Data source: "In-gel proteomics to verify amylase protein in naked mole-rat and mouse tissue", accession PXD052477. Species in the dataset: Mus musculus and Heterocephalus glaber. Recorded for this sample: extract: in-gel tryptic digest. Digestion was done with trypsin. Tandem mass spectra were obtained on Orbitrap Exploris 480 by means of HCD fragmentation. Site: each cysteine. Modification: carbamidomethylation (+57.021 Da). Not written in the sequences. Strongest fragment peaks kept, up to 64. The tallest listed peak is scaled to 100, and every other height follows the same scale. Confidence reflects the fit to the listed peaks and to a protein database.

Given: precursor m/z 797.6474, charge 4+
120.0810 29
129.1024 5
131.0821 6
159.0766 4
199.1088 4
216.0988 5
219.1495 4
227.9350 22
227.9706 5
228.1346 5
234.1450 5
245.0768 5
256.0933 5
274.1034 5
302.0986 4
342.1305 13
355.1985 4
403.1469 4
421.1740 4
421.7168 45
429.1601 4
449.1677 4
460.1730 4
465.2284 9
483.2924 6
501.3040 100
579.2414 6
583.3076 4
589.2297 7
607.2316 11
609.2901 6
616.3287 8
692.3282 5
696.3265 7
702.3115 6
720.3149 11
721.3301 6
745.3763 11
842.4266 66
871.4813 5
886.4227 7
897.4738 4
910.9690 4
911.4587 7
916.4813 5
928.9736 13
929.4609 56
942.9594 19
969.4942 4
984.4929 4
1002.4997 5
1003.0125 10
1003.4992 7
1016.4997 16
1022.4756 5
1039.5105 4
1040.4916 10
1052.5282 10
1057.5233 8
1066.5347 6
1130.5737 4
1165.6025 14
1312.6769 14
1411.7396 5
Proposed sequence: ASDEGFLPVHKVTEM(+15.99)GGLFVQSPEDPGLSK
Confidence in the match: very high
Modifications: oxidation on M15
Formula: C141H219N35O47S
Calculated mass: 3186.5543 Da
Matched intensity: 75%
Backbone bonds with an ion: 17 of 29
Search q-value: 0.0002
Protein match: Bifunctional epoxide hydrolase 2 (EPHX2, A0A0P6JG44)
Position in protein: 411-440
Labelled peaks:
120.0810 29 imm F
129.1024 5 y1-H2O
131.0821 6 a2
159.0766 4 b2
199.1088 4 ?
216.0988 5 internal QS
219.1495 4 ?
227.9350 22 ?
227.9706 5 ?
228.1346 5 internal VQ
234.1450 5 y2
245.0768 5 internal DE
256.0933 5 b3-H2O
274.1034 5 b3
302.0986 4 internal DEG
342.1305 13 internal PED
355.1985 4 internal PGLS
403.1469 4 b4
421.1740 4 ?
421.7168 45 y8(2+)
429.1601 4 internal SPED
449.1677 4 internal DEGF
460.1730 4 b5
465.2284 9 y9(2+)
483.2924 6 y5-H2O
501.3040 100 y5
579.2414 6 a6
583.3076 4 ?
589.2297 7 b6-H2O
607.2316 11 b6
609.2901 6 internal PEDPGL
616.3287 8 y6
692.3282 5 a7
696.3265 7 ?
702.3115 6 b7-H2O
720.3149 11 b7
721.3301 6 ?
745.3763 11 y7
842.4266 66 y8
871.4813 5 ?
886.4227 7 b17(2+)
897.4738 4 ?
910.9690 4 ?
911.4587 7 y9-H2O
916.4813 5 ?
928.9736 13 ?
929.4609 56 y9
942.9594 19 b18(2+)
969.4942 4 ?
984.4929 4 ?
1002.4997 5 ?
1003.0125 10 ?
1003.4992 7 ?
1016.4997 16 b19(2+)
1022.4756 5 ?
1039.5105 4 y29(3+)
1040.4916 10 y10-NH3
1052.5282 10 ?
1057.5233 8 y10
1066.5347 6 ?
1130.5737 4 ?
1165.6025 14 ?
1312.6769 14 ?
1411.7396 5 ?